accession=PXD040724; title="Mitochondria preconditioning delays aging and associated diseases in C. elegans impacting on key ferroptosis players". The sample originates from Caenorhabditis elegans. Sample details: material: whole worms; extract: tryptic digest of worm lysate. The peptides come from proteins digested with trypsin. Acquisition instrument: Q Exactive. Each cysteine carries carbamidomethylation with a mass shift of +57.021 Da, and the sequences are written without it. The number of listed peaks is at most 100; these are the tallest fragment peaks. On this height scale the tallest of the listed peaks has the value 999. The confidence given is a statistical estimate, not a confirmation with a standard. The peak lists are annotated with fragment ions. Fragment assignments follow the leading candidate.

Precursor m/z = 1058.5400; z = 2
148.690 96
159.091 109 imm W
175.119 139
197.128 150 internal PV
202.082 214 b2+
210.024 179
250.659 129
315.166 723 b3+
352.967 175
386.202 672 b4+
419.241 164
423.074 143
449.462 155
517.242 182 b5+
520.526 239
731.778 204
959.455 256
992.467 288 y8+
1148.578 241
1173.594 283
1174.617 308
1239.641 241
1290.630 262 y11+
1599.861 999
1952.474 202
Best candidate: SNLAMPVLGQIWELSDSQK
Chance of being right: 0.90
Competing matches: -
Chemical formula: C93H150N24O30S | Calculated monoisotopic mass: 2115.0670 Da | Mass error: -0.8 ppm | Explained intensity: 38% | From protein: EHS-1 (ehs-1, Q9BIF4) | Position in protein: 42-60 | Organism: Caenorhabditis elegans | Residues whose order the peaks leave open: S1-N2, P6-L8, G9-I11, W12-K19